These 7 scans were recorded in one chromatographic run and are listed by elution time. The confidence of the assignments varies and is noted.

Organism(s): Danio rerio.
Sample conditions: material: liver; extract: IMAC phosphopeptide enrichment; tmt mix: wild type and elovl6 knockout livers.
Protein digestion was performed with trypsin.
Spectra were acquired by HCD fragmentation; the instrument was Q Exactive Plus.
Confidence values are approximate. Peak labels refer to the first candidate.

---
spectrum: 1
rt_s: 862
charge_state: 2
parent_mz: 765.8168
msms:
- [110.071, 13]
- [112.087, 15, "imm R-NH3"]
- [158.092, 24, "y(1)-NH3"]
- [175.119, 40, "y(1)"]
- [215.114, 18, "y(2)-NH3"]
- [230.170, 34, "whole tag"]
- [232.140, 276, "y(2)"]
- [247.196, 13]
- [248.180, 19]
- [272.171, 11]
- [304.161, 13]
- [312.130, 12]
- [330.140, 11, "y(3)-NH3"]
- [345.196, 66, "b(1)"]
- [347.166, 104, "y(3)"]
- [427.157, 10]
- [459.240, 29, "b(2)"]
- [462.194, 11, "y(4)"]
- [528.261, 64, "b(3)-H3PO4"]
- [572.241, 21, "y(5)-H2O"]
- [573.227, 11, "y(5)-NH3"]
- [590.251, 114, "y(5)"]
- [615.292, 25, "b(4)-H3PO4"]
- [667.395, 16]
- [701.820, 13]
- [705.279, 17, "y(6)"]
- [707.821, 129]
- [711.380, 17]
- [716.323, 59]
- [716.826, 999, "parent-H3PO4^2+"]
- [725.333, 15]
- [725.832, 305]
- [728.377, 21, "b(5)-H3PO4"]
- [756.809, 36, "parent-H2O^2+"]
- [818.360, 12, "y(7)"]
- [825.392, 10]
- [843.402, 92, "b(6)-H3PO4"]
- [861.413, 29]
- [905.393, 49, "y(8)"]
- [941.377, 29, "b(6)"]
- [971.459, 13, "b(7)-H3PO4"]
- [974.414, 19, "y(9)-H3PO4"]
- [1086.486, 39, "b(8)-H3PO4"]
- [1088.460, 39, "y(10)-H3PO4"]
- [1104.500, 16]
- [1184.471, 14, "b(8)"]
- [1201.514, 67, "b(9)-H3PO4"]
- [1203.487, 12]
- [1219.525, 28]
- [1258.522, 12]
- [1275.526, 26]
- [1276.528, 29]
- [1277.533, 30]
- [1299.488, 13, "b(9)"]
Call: (+229.16)-DNS(+79.97)SLDQDDGR [0.99]
Mods: a TMT 6/10/11-plex tag on the N-terminus and phosphorylation on S3 | Error: -0.5 ppm | Backbone bonds with an ion: 10 of 10 | Protein's organism: Danio rerio | Order not fixed by the main ion series: none

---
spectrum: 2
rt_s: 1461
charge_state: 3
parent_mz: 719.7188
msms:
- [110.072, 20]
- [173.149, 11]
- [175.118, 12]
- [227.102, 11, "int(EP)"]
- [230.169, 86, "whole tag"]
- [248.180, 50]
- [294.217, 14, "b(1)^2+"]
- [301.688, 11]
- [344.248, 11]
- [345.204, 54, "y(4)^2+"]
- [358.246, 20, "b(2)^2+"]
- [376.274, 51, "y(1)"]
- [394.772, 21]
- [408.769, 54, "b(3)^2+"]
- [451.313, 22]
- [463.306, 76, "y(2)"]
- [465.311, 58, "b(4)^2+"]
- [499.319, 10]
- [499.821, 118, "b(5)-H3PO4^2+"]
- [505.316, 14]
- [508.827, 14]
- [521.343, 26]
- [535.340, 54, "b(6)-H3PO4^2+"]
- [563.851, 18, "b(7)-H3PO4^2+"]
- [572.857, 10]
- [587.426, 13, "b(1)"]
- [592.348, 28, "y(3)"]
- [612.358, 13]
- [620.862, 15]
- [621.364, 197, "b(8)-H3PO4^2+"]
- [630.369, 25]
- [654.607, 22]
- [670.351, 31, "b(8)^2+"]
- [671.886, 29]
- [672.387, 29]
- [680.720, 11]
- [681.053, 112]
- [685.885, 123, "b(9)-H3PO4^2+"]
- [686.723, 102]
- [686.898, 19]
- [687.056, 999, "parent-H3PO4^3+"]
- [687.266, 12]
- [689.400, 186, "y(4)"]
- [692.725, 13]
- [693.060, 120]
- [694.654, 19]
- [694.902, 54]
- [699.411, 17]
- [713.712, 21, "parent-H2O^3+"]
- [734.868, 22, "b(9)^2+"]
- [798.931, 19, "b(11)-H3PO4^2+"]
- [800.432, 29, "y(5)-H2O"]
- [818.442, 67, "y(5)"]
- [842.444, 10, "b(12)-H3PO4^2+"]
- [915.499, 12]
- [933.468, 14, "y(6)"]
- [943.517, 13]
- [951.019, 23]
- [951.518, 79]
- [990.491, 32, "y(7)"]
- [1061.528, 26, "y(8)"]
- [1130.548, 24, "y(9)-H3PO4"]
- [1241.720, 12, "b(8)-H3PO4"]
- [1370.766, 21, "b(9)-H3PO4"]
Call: (+229.16)-K(+229.16)QTLS(+79.97)AGDEPESK(+229.16) [0.99]
Mods: a TMT 6/10/11-plex tag on the N-terminus, a TMT 6/10/11-plex tag on K1, phosphorylation on S5 and a TMT 6/10/11-plex tag on K13 | Error: +0.5 ppm | Backbone bonds with an ion: 12 of 12 | Protein's organism: Danio rerio | Order not fixed by the main ion series: none

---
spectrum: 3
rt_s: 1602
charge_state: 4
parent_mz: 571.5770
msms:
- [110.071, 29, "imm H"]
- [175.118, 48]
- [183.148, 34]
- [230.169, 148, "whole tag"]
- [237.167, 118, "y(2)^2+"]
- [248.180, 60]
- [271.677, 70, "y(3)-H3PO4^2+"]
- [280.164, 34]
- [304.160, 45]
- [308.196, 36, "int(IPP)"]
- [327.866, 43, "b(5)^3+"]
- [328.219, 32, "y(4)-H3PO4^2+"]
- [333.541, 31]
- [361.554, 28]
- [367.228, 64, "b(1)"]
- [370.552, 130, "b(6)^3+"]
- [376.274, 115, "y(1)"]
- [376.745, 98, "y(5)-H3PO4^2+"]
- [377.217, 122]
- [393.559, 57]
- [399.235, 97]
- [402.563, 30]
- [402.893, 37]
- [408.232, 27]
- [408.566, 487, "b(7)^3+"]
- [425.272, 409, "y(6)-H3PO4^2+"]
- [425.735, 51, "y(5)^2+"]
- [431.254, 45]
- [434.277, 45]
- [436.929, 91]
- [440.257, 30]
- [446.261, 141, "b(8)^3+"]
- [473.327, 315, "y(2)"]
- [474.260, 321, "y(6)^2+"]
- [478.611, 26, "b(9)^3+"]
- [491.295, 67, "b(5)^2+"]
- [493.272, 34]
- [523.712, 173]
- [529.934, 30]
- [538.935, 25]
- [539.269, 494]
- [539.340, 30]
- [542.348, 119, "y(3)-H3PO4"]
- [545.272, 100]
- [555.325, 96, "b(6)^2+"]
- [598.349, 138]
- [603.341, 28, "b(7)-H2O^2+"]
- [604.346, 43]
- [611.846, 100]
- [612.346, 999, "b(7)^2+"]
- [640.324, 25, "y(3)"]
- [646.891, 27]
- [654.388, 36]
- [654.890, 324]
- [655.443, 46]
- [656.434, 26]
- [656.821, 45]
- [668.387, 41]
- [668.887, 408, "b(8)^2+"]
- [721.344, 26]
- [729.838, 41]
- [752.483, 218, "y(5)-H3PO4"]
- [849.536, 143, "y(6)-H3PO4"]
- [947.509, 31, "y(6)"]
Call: (+229.16)-HAGK(+229.16)EQNIPPIS(+79.97)PK(+229.16) [0.99]
Mods: a TMT 6/10/11-plex tag on the N-terminus, a TMT 6/10/11-plex tag on K4, phosphorylation on S12 and a TMT 6/10/11-plex tag on K14 | Error: +1.4 ppm | Backbone bonds with an ion: 9 of 13 | Protein's organism: Danio rerio | Order not fixed by the main ion series: A2-E5, P10-I11

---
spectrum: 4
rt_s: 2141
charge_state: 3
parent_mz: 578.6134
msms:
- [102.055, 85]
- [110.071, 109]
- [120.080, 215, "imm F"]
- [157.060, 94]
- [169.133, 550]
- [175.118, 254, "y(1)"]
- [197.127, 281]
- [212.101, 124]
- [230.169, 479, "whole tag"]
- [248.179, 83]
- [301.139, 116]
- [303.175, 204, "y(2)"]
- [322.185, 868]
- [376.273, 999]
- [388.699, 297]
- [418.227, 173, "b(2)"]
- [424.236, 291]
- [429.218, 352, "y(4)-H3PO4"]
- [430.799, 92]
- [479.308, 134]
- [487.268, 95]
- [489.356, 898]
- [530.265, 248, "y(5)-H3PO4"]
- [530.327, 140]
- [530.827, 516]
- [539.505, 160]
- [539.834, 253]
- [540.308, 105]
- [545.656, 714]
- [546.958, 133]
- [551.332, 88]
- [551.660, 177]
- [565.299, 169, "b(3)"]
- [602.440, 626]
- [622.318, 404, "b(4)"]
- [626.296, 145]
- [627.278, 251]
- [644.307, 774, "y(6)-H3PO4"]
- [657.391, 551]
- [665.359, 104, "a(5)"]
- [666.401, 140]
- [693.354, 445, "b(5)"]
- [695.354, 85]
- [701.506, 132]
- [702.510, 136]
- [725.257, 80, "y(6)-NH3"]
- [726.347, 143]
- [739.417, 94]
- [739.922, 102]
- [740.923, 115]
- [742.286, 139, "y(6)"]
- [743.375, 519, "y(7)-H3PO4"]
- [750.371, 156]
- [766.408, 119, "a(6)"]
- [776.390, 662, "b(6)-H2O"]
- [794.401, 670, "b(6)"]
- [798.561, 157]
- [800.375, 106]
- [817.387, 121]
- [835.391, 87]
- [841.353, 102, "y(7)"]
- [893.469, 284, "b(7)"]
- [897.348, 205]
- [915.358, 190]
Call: (+229.16)-GMFGATVVNTGS(+79.97)QR [0.99]
Mods: a TMT 6/10/11-plex tag on the N-terminus and phosphorylation on S12 | Error: +0.8 ppm | Backbone bonds with an ion: 9 of 13 | Protein's organism: Danio rerio | Order not fixed by the main ion series: G1-M2, N9-S12

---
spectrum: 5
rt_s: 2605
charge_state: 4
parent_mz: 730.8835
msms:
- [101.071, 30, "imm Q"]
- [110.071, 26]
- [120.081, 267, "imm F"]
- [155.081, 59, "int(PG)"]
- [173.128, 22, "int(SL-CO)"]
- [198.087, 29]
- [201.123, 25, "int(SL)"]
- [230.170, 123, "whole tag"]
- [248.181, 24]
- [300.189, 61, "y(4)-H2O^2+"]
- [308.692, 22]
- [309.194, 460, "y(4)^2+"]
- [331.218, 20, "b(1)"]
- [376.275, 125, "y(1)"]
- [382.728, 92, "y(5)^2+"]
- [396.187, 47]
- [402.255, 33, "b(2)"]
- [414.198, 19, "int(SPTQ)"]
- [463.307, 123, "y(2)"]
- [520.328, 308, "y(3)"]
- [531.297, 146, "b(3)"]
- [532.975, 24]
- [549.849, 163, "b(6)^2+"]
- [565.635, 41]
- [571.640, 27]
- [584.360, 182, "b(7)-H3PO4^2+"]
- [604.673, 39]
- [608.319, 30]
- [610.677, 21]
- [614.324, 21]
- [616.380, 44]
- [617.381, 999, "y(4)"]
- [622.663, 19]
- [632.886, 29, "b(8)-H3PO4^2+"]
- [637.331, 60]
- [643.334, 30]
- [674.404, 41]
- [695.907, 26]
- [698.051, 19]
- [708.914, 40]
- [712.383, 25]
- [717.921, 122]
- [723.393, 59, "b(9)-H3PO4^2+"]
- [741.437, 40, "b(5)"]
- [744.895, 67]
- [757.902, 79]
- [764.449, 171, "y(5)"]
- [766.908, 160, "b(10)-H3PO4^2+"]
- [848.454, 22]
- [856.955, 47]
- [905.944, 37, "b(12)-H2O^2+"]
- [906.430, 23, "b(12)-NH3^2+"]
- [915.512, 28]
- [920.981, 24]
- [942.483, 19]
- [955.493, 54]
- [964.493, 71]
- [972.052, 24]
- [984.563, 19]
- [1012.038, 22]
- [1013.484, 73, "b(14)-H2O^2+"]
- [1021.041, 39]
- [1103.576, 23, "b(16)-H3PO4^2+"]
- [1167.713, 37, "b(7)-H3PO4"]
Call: (+229.16)-TAEPIK(+229.16)S(+79.97)PT(+79.97)SPTQSLFPGSK(+229.16) [0.50]; alternatively (+229.16)-TAEPIK(+229.16)S(+79.97)PTS(+79.97)PTQSLFPGSK(+229.16) [0.45]
Protein's organism: Danio rerio

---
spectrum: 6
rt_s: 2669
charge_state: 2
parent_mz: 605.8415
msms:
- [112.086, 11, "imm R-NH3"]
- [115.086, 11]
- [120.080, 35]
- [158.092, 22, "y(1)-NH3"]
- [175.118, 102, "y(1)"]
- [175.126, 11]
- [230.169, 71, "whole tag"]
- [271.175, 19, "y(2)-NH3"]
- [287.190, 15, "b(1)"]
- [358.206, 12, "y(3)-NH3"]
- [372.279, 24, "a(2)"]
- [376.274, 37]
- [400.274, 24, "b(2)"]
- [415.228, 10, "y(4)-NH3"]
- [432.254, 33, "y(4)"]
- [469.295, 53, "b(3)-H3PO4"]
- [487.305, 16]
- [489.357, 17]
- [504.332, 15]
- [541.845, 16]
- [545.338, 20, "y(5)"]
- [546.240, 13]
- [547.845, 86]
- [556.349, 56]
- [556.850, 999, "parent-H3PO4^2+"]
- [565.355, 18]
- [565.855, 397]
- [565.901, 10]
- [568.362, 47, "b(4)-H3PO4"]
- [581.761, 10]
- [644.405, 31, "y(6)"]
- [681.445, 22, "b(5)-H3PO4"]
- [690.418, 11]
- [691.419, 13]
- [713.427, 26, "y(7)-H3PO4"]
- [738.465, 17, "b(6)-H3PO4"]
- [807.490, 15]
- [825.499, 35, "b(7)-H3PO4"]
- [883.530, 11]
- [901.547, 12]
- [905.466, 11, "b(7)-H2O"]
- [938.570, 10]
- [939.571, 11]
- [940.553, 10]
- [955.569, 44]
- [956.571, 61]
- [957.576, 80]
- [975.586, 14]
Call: (+229.16)-GLS(+79.97)VIGSLR [0.99]
Mods: a TMT 6/10/11-plex tag on the N-terminus and phosphorylation on S3 | Error: -0.1 ppm | Backbone bonds with an ion: 6 of 8 | Protein's organism: Danio rerio | Order not fixed by the main ion series: G6-L8

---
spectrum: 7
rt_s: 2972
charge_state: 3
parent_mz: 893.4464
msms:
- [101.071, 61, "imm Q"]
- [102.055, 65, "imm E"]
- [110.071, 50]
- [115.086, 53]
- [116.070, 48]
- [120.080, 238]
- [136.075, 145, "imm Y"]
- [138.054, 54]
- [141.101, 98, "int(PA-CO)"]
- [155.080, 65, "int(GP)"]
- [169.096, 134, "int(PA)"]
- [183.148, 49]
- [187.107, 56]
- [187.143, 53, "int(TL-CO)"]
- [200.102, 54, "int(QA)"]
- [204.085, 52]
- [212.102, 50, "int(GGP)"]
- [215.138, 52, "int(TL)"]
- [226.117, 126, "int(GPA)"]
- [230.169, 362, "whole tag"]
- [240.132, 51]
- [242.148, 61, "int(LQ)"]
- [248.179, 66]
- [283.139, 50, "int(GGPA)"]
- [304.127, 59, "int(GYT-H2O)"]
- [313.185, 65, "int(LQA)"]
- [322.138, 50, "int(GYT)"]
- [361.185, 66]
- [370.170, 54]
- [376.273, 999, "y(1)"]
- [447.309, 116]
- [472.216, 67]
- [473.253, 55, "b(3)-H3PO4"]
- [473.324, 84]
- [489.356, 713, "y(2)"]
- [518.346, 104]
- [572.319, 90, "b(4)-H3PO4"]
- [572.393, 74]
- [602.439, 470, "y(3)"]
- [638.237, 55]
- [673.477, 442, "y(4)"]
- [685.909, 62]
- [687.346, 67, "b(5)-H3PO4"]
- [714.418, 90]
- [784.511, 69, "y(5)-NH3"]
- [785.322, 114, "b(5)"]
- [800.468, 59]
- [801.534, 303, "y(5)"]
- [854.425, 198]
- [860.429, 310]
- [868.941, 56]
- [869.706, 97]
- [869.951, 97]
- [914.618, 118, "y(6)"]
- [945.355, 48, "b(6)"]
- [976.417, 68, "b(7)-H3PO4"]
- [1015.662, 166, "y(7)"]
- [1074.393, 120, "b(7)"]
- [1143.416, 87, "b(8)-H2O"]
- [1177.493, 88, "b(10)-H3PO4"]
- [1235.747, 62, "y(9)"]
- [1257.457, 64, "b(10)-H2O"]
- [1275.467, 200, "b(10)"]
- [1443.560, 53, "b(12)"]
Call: (+229.16)-SSS(+79.97)VDC(+57.02)ESGGPAGYTLQALIK(+229.16) [0.45]; alternatively (+229.16)-SS(+79.97)SVDC(+57.02)ESGGPAGYTLQALIK(+229.16) [0.35]; alternatively (+229.16)-S(+79.97)SSVDC(+57.02)ESGGPAGYTLQALIK(+229.16) [0.15]
Protein's organism: Danio rerio